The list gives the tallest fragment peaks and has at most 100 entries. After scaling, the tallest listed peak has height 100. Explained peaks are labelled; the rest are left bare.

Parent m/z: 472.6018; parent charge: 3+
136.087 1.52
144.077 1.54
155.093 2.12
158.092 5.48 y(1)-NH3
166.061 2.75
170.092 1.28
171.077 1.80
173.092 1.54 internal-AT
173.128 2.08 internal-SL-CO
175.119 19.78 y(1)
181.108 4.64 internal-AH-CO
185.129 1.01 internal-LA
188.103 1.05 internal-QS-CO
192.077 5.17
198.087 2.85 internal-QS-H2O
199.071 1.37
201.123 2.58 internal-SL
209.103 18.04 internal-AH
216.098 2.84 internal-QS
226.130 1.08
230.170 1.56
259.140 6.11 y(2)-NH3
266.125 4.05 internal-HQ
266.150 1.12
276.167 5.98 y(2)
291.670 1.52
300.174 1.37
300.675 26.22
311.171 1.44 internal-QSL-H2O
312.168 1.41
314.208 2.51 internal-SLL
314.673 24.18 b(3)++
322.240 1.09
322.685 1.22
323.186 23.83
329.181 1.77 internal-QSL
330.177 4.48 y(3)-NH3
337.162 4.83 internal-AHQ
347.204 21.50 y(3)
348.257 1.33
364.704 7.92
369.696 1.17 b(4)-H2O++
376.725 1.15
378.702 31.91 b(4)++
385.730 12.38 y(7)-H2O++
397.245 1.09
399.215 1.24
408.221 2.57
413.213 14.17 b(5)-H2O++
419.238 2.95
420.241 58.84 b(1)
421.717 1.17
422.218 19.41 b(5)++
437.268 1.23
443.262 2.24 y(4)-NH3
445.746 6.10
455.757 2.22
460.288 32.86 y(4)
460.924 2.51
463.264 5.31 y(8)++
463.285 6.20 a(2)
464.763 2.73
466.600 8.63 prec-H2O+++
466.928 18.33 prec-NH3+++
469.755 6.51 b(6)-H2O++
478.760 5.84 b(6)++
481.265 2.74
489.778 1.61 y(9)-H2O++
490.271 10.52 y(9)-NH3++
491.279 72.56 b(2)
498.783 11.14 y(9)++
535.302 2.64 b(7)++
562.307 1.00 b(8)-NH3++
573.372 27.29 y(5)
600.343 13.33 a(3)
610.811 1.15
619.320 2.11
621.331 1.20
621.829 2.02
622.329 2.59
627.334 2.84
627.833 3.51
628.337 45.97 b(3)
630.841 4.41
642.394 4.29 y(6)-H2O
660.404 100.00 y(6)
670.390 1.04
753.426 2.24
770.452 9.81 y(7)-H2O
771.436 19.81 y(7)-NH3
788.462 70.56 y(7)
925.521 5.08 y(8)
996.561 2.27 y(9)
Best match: (tmtpro)-DAHQSLLATR
Estimated confidence: 0.99
Mods: a TMTpro tag on the N-terminus; Formula: C54[13C]7H103N17[15N]2O19; Calculated mass: 1414.7853 Da; Precursor error: -1.2 ppm; Explained intensity: 85%; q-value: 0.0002; Observed mass: 1414.784 Da; Residues whose order the peaks leave open: none

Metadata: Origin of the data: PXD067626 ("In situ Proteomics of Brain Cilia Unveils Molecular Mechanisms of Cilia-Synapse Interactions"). The sample material stems from Mus musculus. Conditions of this sample: extract: streptavidin-enriched biotinylated proteins; fraction: fraction 5. The peptides result from digestion with trypsin. Spectra were acquired by HCD fragmentation.